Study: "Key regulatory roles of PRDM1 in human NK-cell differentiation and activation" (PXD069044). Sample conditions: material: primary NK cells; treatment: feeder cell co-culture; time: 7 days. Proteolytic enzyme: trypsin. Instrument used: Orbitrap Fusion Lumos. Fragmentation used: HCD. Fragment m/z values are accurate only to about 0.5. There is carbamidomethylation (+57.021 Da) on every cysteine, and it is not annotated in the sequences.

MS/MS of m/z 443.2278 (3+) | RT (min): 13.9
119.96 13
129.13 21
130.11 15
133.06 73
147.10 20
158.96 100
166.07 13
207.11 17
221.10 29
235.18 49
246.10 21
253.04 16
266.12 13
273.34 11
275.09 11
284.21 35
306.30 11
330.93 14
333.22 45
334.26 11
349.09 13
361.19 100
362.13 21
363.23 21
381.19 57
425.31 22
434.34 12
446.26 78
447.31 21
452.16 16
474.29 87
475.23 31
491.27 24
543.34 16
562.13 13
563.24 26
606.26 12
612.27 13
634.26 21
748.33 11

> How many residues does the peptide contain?
Residue count: 11.

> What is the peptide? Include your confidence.
RGFLCNQAPHK [high, 99%]

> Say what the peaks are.
y1 (147.10), y2 (284.21), y3 (381.19), y4 (452.16), b3 (361.19), b5 (634.26), b6 (748.33), y2-18 (266.12), y3-18 (363.23), y5-17 (563.24), a3 (333.22), a4 (446.26), a1 or y1-18 (129.13), b4 or b8^2 (474.29), immonium F (119.96), b3+i (362.13)

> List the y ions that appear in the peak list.
y1, y2, y3 and y4.

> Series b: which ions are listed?
b3, b5 and b6.